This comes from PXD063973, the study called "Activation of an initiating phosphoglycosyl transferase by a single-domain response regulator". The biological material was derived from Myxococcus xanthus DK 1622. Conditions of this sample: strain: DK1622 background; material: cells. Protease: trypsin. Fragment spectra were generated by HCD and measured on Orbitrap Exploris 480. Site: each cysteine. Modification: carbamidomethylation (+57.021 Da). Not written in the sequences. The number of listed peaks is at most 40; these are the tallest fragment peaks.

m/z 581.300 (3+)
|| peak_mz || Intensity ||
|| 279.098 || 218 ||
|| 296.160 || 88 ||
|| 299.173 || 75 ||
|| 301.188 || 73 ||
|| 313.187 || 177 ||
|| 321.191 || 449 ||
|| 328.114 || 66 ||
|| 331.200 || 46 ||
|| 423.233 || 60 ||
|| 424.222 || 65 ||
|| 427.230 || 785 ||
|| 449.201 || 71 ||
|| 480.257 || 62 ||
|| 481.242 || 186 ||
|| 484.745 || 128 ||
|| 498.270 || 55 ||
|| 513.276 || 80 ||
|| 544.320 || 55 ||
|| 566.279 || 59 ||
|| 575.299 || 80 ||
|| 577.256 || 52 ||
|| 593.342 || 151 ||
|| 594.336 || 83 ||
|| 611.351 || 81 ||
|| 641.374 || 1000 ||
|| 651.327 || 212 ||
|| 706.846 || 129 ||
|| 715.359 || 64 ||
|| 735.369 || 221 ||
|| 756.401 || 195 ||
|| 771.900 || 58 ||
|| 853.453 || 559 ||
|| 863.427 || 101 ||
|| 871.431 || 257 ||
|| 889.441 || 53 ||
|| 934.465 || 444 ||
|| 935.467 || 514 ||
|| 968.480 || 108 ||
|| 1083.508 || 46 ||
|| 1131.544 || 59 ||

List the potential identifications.
  QALQGLYDPDPSRPGK: 99%

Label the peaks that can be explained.
641.374 y6 | 427.230 y8^2 | 853.453 y8 | 321.191 y6^2 | 871.431 b8-H2O | 279.098 int(YD) | 651.327 y12^2 | 756.401 y7 | 481.242 b5-NH3 | 313.187 b3 | 593.342 b6-H2O | 706.846 y13-NH3^2 | 484.745 y9^2 | 968.480 y9 | 296.160 b3-NH3 | 611.351 b6 | 575.299 precursor-H2O^3 | 299.173 int(LQG) | 301.188 y3 | 449.201 int(GLYD) | 328.114 int(DPD) | 424.222 b4-NH3 | 715.359 y13^2 | 480.257 b5-H2O | 423.233 b4-H2O | 566.279 y10^2 | 1131.544 y10 | 771.900 y14^2 | 544.320 y5 | 498.270 b5 | 889.441 b8 | 1083.508 b10-H2O
Probable second peptide in the scan: LIAQGFEASPK, 2+, precursor 580.82. Ions: 331.200 y3 | 735.369 y7 | 863.427 y8 | 934.465 y9